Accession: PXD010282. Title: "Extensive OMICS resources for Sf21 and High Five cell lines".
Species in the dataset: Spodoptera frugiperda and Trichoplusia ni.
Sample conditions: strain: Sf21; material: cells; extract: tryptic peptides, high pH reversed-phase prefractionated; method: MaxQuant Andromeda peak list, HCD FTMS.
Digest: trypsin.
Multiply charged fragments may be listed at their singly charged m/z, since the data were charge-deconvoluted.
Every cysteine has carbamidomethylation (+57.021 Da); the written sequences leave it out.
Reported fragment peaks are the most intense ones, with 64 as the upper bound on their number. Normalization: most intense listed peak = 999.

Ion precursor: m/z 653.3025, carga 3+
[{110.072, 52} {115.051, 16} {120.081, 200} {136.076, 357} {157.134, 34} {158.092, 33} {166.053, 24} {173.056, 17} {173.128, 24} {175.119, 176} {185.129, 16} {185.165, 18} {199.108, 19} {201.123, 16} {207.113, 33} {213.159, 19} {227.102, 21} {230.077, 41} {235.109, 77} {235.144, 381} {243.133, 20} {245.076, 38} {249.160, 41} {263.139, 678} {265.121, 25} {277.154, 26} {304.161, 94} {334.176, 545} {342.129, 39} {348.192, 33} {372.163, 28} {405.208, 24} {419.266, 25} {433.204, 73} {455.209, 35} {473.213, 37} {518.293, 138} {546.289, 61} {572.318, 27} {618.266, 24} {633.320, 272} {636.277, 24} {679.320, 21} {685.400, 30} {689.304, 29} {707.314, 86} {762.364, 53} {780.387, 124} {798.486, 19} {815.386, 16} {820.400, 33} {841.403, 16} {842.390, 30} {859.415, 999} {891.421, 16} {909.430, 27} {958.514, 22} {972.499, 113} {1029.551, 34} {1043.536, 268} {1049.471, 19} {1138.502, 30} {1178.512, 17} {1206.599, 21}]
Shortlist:
- YAHTYAIGGDEFSIEER | 99%
Elemental formula: C87H124N22O30
Calculated mass: 1956.8854 Da
Matched intensity: 54%
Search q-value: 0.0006
Residues the ladder does not order: Y1-A2, G8-D10
Explained peaks:
- b8-H2O, 859.415
- immonium Y, 136.076
- y5, 633.320
- immonium F, 120.081
- y1, 175.119
- y6, 780.387
- y2, 304.161
- b6, 707.314
- b2, 235.109
- y3, 433.204
- y4, 546.289
- immonium H, 110.072
- internal GGD, 230.077
- internal DE, 245.076
- b4, 473.213
- internal AI-CO, 157.134
- a2, 207.113
- b7, 820.400
- internal YAI, 348.192
- y1-NH3, 158.092
- y10, 1138.502
- b6-H2O, 689.304
- b3, 372.163
- y7, 909.430
- b5, 636.277
- b5-H2O, 618.266
- internal SI-CO, 173.128
- a6, 679.320
- internal IE, 243.133
- b10, 1049.471
- internal GD, 173.056
- b11, 1178.512
- internal AI, 185.129
- y7-H2O, 891.421
- internal GG, 115.051
- internal SI, 201.123